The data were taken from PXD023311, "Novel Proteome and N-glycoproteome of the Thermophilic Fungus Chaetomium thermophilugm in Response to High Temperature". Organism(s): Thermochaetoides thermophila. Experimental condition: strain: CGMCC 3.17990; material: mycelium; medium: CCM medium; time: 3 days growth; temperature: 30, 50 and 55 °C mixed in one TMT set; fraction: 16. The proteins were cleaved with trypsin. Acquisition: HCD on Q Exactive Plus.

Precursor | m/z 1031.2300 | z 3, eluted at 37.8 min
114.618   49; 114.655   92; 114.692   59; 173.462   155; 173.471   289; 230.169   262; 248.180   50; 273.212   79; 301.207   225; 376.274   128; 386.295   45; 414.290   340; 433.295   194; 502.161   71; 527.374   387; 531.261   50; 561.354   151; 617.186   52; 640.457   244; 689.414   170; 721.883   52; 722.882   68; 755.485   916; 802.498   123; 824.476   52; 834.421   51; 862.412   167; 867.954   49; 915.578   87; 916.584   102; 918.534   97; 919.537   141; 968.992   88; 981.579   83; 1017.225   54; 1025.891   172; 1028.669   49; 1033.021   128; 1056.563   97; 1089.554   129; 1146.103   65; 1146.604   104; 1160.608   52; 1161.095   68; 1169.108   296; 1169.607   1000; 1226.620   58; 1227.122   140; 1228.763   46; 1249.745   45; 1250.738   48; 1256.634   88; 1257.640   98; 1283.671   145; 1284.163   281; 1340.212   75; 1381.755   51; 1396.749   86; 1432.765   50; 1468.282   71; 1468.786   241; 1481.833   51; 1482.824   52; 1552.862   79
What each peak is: nothing assigned
Sequence: no reliable match